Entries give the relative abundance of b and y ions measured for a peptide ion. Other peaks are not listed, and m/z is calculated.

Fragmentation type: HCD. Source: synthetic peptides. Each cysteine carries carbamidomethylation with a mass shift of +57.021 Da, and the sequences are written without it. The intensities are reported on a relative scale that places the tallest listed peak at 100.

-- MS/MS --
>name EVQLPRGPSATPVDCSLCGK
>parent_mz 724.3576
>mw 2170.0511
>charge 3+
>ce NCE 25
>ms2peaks
147.113 2 y(1)
204.134 5 y(2)
229.118 12 b(2)
357.177 23 b(3)
362.659 1 y(6)^2
364.165 8 y(3)
420.173 1 y(7)^2
470.261 5 b(4)
477.249 6 y(4)
482.764 1 b(9)^2
518.234 100 y(9)^2
564.281 4 y(5)
568.757 11 y(10)^2
617.333 1 b(12)^2
666.867 1 b(13)^2
723.415 1 b(6)
780.436 4 b(7)
802.880 3 y(15)^2
804.396 1 b(15)^2
839.339 19 y(7)
851.406 39 y(16)^2
907.948 14 y(17)^2
938.407 6 y(8)
971.977 20 y(18)^2
1035.460 38 y(9)
1136.606 15 b(11)

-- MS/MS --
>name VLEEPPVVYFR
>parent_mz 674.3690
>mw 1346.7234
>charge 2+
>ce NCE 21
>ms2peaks
175.119 1 y(1)
213.160 46 b(2)
322.187 4 y(2)
342.197 24 y(5)^2
342.202 24 b(3)
390.724 2 y(6)^2
439.250 89 y(7)^2
471.245 47 b(4)
485.251 11 y(3)
503.771 3 y(8)^2
568.293 19 y(9)^2
568.298 19 b(5)
584.319 7 y(4)
624.835 9 y(10)^2
665.350 3 b(6)
683.388 1 y(5)
764.419 2 b(7)
780.440 10 y(6)
863.487 3 b(8)
877.493 100 y(7)
1006.536 21 y(8)
1026.551 1 b(9)
1135.578 34 y(9)
1173.619 1 b(10)
1248.662 1 y(10)

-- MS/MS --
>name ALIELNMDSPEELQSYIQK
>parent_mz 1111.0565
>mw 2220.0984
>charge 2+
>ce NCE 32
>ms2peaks
147.113 10 y(1)
185.128 75 b(2)
275.171 32 y(2)
298.213 67 b(3)
388.255 38 y(3)
427.255 100 b(4)
540.339 17 b(5)
551.319 31 y(4)
617.819 5 y(10)^2
638.351 66 y(5)
654.382 11 b(6)
661.335 2 y(11)^2
766.409 36 y(6)
785.423 13 b(7)
879.493 32 y(7)
900.450 4 b(8)
987.482 4 b(9)
1008.536 16 y(8)
1137.579 7 y(9)
1234.631 78 y(10)
1321.663 49 y(11)
1436.690 49 y(12)
1455.704 2 b(13)
1567.731 26 y(13)
1681.774 28 y(14)
1794.858 9 y(15)
1923.900 4 y(16)

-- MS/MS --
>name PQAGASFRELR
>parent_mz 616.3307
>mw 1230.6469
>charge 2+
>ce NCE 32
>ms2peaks
175.119 47 y(1)
226.119 56 b(2)
288.203 100 y(2)
297.156 15 b(3)
354.177 4 b(4)
360.711 1 y(5)^2
404.227 1 y(6)^2
417.246 7 y(3)
425.214 3 b(5)
439.746 1 y(7)^2
468.257 5 y(8)^2
472.733 1 b(9)^2
503.775 12 y(9)^2
512.246 1 b(6)
529.275 3 b(10)^2
567.804 30 y(10)^2
659.315 1 b(7)
720.415 2 y(5)
807.447 3 y(6)
815.416 7 b(8)
935.506 7 y(8)
944.458 44 b(9)
1006.543 17 y(9)
1057.542 15 b(10)
1134.601 3 y(10)

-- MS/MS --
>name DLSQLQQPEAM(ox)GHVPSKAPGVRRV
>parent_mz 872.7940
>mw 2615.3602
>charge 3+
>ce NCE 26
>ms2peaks
229.118 14 b(2)
316.150 5 b(3)
342.219 7 y(6)^2
377.738 6 y(7)^2
444.209 12 b(4)
533.828 43 y(10)^2
557.293 14 b(5)
583.362 5 y(11)^2
651.891 2 y(12)^2
680.402 3 y(13)^2
683.431 1 y(6)
685.352 6 b(6)
753.920 2 y(14)^2
789.438 7 y(15)^2
813.410 5 b(7)
853.960 3 y(16)^2
902.486 100 y(17)^2
966.515 40 y(18)^2
1030.545 41 y(19)^2
1087.087 25 y(20)^2
1151.116 6 y(21)^2
1194.632 9 y(22)^2

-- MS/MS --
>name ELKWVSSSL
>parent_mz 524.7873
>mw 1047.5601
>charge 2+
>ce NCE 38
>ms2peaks
132.102 96 y(1)
219.134 100 y(2)
243.134 7 b(2)
306.166 3 y(3)
328.692 1 b(5)^2
371.229 7 b(3)
393.198 2 y(4)
557.308 20 b(4)
656.377 11 b(5)
743.409 5 b(6)
806.441 10 y(7)
830.441 2 b(7)
917.473 2 b(8)

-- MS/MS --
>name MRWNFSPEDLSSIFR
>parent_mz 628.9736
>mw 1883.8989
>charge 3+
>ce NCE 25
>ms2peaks
175.119 3 y(1)
288.149 3 b(2)
294.639 1 b(4)^2
305.171 1 y(5)^2
322.187 6 y(2)
361.713 2 y(6)^2
368.173 10 b(5)^2
411.689 16 b(6)^2
435.271 7 y(3)
460.216 5 b(7)^2
474.228 1 b(3)
522.303 27 y(4)
524.737 2 b(8)^2
532.275 100 y(9)^2
575.791 10 y(10)^2
582.251 14 b(9)^2
588.271 12 b(4)
609.336 66 y(5)
638.793 6 b(10)^2
682.309 4 b(11)^2
722.420 15 y(6)
725.825 1 b(12)^2
735.340 30 b(5)
822.372 69 b(6)
837.446 29 y(7)
877.436 1 y(14)^2
966.489 10 y(8)
1048.467 4 b(8)
1063.542 45 y(9)
1150.574 3 y(10)
1163.494 13 b(9)
1276.578 1 b(10)

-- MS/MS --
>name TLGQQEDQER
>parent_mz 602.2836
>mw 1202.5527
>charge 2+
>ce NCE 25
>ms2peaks
175.119 7 y(1)
215.139 51 b(2)
272.160 7 b(3)
400.219 7 b(4)
466.707 11 y(7)^2
495.218 35 y(8)^2
528.278 9 b(5)
547.247 12 y(4)
551.760 13 y(9)^2
676.290 22 y(5)
772.347 14 b(7)
804.348 39 y(6)
989.428 100 y(8)

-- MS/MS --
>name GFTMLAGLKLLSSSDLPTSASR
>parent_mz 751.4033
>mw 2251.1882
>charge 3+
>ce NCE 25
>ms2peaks
175.119 2 y(1)
205.097 4 b(2)
262.151 1 y(2)
306.145 10 b(3)
309.664 29 y(6)^2
333.188 2 y(3)
366.206 4 y(7)^2
420.220 3 y(4)
437.185 4 b(4)
460.257 2 b(9)^2
467.235 1 y(9)^2
510.751 1 y(10)^2
516.799 2 b(10)^2
521.268 5 y(5)
550.269 5 b(5)
554.267 2 y(11)^2
573.341 2 b(11)^2
610.810 1 y(12)^2
616.857 2 b(12)^2
618.321 100 y(6)
621.307 9 b(6)
667.352 2 y(13)^2
678.328 3 b(7)
731.399 20 y(14)^2
731.405 20 y(7)
761.403 12 b(15)^2
787.941 3 y(15)^2
791.412 6 b(8)
816.452 18 y(16)^2
817.945 3 b(16)^2
846.432 14 y(8)
851.970 21 y(17)^2
908.512 13 y(18)^2
919.507 2 b(9)
933.464 9 y(9)
974.033 6 y(19)^2
1020.496 5 y(10)
1024.556 5 y(20)^2
1032.591 8 b(10)
1107.528 12 y(11)
1145.675 8 b(11)
1220.612 2 y(12)
1232.707 2 b(12)
1521.798 5 b(15)
1634.882 3 b(16)

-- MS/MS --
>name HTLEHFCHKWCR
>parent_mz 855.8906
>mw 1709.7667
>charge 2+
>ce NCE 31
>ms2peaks
175.119 26 y(1)
239.114 94 b(2)
335.150 19 y(2)
481.241 45 b(4)
521.229 45 y(3)
615.774 39 y(8)^2
618.299 22 b(5)
649.324 32 y(4)
680.295 16 y(9)^2
736.837 83 y(10)^2
765.368 15 b(6)
786.383 28 y(5)
787.361 100 y(11)^2
925.398 10 b(7)
946.413 59 y(6)
1062.457 13 b(8)
1093.482 81 y(7)
1190.552 27 b(9)
1230.541 88 y(8)
1359.583 72 y(9)
1472.667 65 y(10)
1573.715 16 y(11)

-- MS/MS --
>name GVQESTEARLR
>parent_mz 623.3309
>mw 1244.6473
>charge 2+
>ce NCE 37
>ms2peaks
157.097 69 b(2)
175.119 96 y(1)
285.156 59 b(3)
288.203 28 y(2)
322.696 3 y(5)^2
373.219 6 y(6)^2
414.198 17 b(4)
416.735 68 y(7)^2
444.304 6 y(3)
481.257 19 y(8)^2
501.230 5 b(5)
515.341 46 y(4)
536.275 35 b(10)^2
545.286 100 y(9)^2
594.820 25 y(10)^2
644.384 11 y(5)
745.432 21 y(6)
802.358 4 b(8)
832.464 46 y(7)
958.459 33 b(9)
961.506 36 y(8)
1071.543 16 b(10)
1089.565 32 y(9)

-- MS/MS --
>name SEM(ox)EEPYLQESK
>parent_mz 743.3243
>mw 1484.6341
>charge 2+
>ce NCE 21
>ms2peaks
147.113 4 y(1)
217.082 9 b(2)
234.145 14 y(2)
363.187 15 y(3)
364.117 15 b(3)
491.246 18 y(4)
493.160 16 b(4)
622.202 49 b(5)
635.287 42 y(10)^2
864.446 100 y(7)
882.319 5 b(7)
993.489 21 y(8)
995.403 8 b(8)
1122.531 18 y(9)
1252.504 3 b(10)
1269.567 7 y(10)

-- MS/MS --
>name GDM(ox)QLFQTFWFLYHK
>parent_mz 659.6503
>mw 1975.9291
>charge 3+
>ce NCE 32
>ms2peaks
147.113 24 y(1)
173.056 6 b(2)
284.172 42 y(2)
320.091 29 b(3)
447.235 63 y(3)
447.237 63 y(6)^2
448.150 7 b(4)
560.319 39 y(4)
561.234 9 b(5)
707.388 84 y(5)
708.859 12 y(10)^2
893.467 100 y(6)
1040.535 38 y(7)
1141.583 54 y(8)
1416.710 7 y(10)